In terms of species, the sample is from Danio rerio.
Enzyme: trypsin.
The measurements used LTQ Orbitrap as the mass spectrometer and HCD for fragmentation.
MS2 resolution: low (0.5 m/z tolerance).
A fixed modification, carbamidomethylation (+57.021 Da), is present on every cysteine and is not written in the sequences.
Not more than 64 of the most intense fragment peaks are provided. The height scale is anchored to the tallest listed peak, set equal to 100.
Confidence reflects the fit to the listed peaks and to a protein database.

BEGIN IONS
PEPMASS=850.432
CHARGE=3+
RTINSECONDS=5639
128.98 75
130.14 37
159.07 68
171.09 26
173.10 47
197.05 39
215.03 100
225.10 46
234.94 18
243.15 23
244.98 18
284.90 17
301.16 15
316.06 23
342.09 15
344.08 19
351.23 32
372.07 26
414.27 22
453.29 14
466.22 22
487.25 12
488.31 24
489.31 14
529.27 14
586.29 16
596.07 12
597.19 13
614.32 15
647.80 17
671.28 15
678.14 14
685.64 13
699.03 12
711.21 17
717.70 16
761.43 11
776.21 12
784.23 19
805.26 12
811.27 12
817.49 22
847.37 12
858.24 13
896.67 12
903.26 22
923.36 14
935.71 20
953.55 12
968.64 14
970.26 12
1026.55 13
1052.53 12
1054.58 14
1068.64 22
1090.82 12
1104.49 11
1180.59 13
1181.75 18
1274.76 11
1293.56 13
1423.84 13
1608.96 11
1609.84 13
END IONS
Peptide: (+42.01)-TVGGKEDVIWELLNHAQEHFGK
Posterior probability: 40%
Also possible: something else (prob. 60%)
Measured neutral mass: 2548.274 Da
Labelled peaks: 215.03 -> a2, 128.98 -> y1-H2O, 159.07 -> Imm-W, 225.10 -> b2-H2O, 351.23 -> y3, 488.31 -> y4, 243.15 -> b2, 903.26 -> b16(2+), 244.98 -> y4(2+), 647.80 -> y11(2+), 614.32 -> b6, 968.64 -> y16(2+), 685.64 -> b12(2+), 1609.84 -> y13 iso1, 1293.56 -> y11, 1180.59 -> y10, 953.55 -> y8, 805.26 -> y13(2+), 1608.96 -> y13